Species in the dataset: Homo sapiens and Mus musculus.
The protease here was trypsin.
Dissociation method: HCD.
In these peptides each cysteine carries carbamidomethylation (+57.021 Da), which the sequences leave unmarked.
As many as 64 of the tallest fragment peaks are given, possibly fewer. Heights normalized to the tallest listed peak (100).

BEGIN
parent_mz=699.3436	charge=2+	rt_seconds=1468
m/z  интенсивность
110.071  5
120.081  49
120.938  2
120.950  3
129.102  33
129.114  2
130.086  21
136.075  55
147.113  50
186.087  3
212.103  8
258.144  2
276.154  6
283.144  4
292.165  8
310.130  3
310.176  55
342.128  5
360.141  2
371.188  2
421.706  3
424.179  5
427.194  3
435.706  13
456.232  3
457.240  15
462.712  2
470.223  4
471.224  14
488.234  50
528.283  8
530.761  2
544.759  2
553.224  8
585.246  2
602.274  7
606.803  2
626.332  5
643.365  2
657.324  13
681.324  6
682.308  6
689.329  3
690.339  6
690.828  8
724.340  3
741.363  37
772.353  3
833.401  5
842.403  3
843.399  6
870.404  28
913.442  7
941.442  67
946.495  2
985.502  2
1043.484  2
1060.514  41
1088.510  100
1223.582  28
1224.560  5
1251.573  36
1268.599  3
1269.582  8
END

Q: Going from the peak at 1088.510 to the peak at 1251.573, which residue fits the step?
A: Measured gap 163.063 versus residue mass 163.063: a match to tyrosine (Y).

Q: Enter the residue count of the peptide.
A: 12 residues in total.

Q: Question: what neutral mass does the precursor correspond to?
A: 1396.673 Da, obtained as 2 × (m/z − 1.00728).

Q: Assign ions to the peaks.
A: 147.113 = y1 +K, 310.176 = y2 +Y, 457.240 = y3 +F, 528.283 = y4 +A, 657.324 = y5 +E, 772.353 = y6 +D, 606.803 = y10(2+), 186.087 = b2 +AN, 456.232 = b4 +NR, 626.332 = b6 +VA, 741.363 = b7 +D, 371.188 = b7(2+), 870.404 = b8 +E, 435.706 = b8(2+), 941.442 = b9 +A, 471.224 = b9(2+), 1088.510 = b10 +F, 544.759 = b10(2+), 1251.573 = b11 +Y, 129.102 = y1-18, 130.086 = y1-17, 292.165 = y2-18, 724.340 = b7-17, 427.194 = b8-17(2+), 462.712 = b9-17(2+), 913.442 = a9, 1060.514 = a10, 1223.582 = a11, 690.339 = parent-18(2+), 690.828 = parent-17(2+), 120.081 = imm. F, 129.114 = imm. R, 136.075 = imm. Y

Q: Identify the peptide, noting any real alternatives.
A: ANNRVADEAFYK, near certain, 99%

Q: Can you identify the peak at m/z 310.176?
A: The ion observed at m/z 310.176 is y2. It represents the last 2 residues (YK), charge 1+.

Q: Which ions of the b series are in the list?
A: b2, b4, b6, b7, b8, b9, b10 and b11.

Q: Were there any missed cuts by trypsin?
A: n = 1; after R4.

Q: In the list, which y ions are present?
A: y1, y2, y3, y4, y5, y6 and y10.